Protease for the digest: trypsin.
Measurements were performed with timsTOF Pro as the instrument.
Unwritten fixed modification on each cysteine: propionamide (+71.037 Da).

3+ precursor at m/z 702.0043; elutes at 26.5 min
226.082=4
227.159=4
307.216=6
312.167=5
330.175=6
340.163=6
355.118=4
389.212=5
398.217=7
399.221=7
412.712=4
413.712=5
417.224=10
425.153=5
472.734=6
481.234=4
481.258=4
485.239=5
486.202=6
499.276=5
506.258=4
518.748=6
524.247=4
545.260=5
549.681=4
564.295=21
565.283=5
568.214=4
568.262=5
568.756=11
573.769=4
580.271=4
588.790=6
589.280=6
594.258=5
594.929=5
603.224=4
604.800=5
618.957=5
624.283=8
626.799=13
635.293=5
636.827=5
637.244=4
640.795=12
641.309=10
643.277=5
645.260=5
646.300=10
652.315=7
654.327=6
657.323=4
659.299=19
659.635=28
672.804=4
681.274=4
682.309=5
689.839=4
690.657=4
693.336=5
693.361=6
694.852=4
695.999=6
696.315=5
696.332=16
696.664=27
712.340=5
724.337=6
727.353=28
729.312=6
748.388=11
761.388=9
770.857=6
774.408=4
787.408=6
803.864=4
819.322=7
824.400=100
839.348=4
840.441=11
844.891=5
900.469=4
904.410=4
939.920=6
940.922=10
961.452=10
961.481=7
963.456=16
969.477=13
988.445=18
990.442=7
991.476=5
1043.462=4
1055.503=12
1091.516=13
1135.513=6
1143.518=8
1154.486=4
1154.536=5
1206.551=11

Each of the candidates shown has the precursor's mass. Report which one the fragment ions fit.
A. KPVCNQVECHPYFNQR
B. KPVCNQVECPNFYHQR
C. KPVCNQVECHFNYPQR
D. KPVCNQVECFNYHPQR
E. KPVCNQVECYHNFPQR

A, i.e. KPVCNQVECHPYFNQR.

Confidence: 0.99
Fragment ions: y3 +NQR = 417.224, y4 +F = 564.295, y5 +Y = 727.353, y6 +P = 824.400, y6++ = 412.712, y7 +H = 961.452, y7++ = 481.234, y8 +C = 1135.513, y8++ = 568.262, y10++ +VE = 682.309, y14++ = 939.920, y15++ +P = 988.445, y15+++ = 659.299, b4 = 499.276, b7 +NQV = 840.441, b8 +E = 969.477, b8++ = 485.239, b9 +C = 1143.518, b10++ +H = 640.795, b12++ +PY = 770.857, b3-H2O = 307.216, b4-H2O = 481.258, b6-NH3 = 724.337, precursor-H2O+++ = 695.999, precursor-NH3+++ = 696.332, internal PVCNQV = 712.340, y15+++ isotope = 659.635, precursor-NH3+++ isotope = 696.664